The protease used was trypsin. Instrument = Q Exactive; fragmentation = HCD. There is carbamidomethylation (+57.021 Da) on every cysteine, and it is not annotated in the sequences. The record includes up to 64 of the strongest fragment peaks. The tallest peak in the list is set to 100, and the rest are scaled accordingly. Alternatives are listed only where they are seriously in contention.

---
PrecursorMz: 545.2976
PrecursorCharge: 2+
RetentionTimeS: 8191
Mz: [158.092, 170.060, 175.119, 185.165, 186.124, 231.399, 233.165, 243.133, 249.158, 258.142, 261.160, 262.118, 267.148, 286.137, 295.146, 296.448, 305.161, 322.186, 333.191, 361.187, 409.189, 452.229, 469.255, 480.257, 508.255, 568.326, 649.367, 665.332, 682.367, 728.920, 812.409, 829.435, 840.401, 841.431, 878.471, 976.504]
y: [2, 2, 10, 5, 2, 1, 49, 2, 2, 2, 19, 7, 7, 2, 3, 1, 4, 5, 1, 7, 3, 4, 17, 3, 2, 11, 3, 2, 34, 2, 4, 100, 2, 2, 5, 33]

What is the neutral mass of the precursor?
1088.581 Da, where the mass equals 2 times (m/z − 1.00728).

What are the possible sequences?
- IFFNVFFR 99%

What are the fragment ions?
mz,ion
175.119,y1+ +R
322.186,y2+ +F
469.255,y3+ +F
568.326,y4+ +V
682.367,y5+ +N
829.435,y6+ +F
976.504,y7+ +F
261.160,b2+ +IF
158.092,y1-NH3+
305.161,y2-NH3+
452.229,y3-NH3+
812.409,y6-NH3+
233.165,a2+
262.118,int(FN)
267.148,int(FF-CO)
295.146,int(FF)
361.187,int(FNV)
409.189,int(FFN)
508.255,int(FFNV)

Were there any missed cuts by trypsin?
It has none.

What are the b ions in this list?
b2.

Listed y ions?
y1, y2, y3, y4, y5, y6 and y7.